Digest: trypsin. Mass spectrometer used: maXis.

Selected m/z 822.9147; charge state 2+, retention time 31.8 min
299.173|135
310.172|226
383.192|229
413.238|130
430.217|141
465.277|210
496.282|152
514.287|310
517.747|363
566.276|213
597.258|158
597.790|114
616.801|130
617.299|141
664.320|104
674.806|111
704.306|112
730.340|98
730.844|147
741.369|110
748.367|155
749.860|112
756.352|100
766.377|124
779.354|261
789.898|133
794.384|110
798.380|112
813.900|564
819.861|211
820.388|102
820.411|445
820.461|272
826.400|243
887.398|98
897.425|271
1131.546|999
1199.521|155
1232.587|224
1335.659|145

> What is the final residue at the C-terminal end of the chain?
That is lysine (K).

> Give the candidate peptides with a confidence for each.
1) LALDTPHNSGSELYK: 99%

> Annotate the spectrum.
310.172 y(2), 383.192 y(7)-H2O++, 413.238 b(4), 496.282 b(5)-H2O, 514.287 b(5), 517.747 y(9)++, 566.276 y(10)++, 616.801 y(11)++, 617.299 y(11)++ isotope, 730.844 y(13)++, 749.860 b(14)++, 766.377 y(14)++, 813.900 precursor-H2O++, 897.425 y(8), 1131.546 y(10), 1232.587 y(11), 1335.659 b(13)

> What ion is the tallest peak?
m/z 1131.546 represents y(10), namely the last 10 residues (PHNSGSELYK), charge 1+.